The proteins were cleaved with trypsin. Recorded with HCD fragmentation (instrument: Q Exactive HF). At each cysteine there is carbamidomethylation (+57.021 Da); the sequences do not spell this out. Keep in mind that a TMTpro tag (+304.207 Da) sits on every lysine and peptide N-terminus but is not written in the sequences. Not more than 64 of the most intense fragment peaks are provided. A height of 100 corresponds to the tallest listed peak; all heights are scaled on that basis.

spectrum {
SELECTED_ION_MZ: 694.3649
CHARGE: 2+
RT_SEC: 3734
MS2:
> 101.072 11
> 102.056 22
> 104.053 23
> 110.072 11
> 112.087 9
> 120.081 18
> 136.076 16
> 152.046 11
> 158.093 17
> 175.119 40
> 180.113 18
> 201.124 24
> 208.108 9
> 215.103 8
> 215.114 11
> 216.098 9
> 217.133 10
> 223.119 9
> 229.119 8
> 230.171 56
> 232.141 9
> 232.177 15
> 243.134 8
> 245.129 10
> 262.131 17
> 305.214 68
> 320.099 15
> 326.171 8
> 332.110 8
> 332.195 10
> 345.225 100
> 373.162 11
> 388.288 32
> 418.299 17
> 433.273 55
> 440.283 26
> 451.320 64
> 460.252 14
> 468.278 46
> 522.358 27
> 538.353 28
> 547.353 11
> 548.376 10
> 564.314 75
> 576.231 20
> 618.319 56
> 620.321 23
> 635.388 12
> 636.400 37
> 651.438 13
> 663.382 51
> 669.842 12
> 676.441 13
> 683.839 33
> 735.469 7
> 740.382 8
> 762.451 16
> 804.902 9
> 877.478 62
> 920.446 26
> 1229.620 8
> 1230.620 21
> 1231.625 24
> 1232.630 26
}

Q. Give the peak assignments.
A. y1 +R 175.119 | y2 +G 232.141 | y3 +L 345.225 | y4 +D 460.252 | y8 920.446 | b1 +Y 468.278 | y1-NH3 158.093 | y2-NH3 215.114 | a1 440.283 | internal SED 332.110 | internal PFSED 576.231 | imm(E) 102.056 | imm(R-NH3) 112.087 | imm(F) 120.081 | imm(Y) 136.076 | tag ion 305.214

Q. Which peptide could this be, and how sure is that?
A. YPFSEDLGR (prob. 99%)

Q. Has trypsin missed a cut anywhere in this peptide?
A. No site was missed.